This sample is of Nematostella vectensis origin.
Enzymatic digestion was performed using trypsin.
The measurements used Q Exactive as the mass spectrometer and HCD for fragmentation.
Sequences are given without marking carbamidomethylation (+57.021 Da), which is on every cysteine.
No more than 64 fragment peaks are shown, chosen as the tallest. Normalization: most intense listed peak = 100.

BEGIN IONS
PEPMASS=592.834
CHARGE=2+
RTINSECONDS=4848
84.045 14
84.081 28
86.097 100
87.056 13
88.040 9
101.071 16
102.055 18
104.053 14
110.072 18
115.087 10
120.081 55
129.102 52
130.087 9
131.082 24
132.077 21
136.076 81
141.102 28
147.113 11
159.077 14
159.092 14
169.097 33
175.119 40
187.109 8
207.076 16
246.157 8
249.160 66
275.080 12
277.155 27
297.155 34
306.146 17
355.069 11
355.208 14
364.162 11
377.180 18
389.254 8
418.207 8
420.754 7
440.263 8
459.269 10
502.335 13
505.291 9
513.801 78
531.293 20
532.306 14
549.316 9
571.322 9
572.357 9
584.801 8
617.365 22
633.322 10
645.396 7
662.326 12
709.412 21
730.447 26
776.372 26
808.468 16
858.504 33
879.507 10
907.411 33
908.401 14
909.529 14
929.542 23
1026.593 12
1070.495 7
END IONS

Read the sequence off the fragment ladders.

In neutral form, the 2+ precursor at m/z 592.834 has a mass of 1183.653 Da.

y ions read from the C-terminal end; the starting point is water plus a proton (19.018):
y1 175.119: +156.101 = R
y3 389.254: +214.135 = perhaps L/I + T (order unknown)
y4 502.335: +113.081 = L/I
y5 617.365: +115.030 = D
y6 730.447: +113.082 = L/I
y7 858.504: +128.057 = Q
y8 929.542: +71.038 = A
y9 1026.593: +97.051 = P
The last y ion falls 158.07 short of MH+, which corresponds to perhaps A + S, or G + T (order unknown)

Reading, N- to C-terminus: (158.07 Da)PAQLDL(214.135 Da)R (unresolved stretches are given as masses). Any L could be I.

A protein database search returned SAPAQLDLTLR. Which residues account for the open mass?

SA weighs 158.069, for the gap of 158.07.
TL weighs 214.132, for the gap of 214.135.
Whole peptide: calculated 1183.656 Da, measured 1183.653.

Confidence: 0.99
Peak assignments: y1 +R (175.119) | y3 +TL (389.254) | y4 +L (502.335) | y5 +D (617.365) | y6 +L (730.447) | y7 +Q (858.504) | y8 +A (929.542) | y9 +P (1026.593) | y9^2+ (513.801) | y10^2+ +A (549.316) | b2 +SA (159.077) | y7-H2O^2+ (420.754) | y9-NH3^2+ (505.291) | a2 (131.082) | int PAQ (297.155) | imm. Q-NH3 (84.045) | imm. L/I (86.097) | imm. D (88.040) | imm. Q (101.071)